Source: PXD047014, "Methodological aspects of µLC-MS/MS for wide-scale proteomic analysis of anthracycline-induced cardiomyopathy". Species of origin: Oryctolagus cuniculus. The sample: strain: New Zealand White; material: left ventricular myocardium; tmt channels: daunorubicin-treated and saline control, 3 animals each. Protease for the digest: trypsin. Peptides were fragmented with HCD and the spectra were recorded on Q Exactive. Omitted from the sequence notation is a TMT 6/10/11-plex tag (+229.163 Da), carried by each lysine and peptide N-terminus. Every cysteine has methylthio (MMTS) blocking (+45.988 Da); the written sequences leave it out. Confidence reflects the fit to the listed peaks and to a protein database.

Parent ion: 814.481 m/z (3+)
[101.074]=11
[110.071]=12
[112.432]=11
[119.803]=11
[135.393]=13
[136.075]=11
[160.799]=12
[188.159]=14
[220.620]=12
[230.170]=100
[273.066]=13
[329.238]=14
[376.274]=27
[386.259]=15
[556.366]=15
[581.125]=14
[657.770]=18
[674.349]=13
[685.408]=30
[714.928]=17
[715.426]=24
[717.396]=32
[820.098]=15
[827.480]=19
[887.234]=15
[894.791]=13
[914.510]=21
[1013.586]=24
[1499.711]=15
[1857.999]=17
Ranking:
* VGLGEAASVPGTVKPEDK, high, 99%
PTMs: only the fixed ones
Molecular formula: C100[13C]12H188N23[15N]3O33
Intensity explained: 58%
Bonds covered: 9 of 17
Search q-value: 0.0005
Organism: Oryctolagus cuniculus
Order taken from the database: L3-G4, P10-K14, P15-D17
Peaks accounted for: 230.170 -> cleaved tag | 329.238 -> b1 | 376.274 -> y1 | 386.259 -> b2 | 556.366 -> b4 | 685.408 -> b5 | 714.928 -> y9²⁺ | 715.426 -> y9²⁺ iso1 | 717.396 -> y4 | 827.480 -> b7 | 914.510 -> b8 | 1013.586 -> b9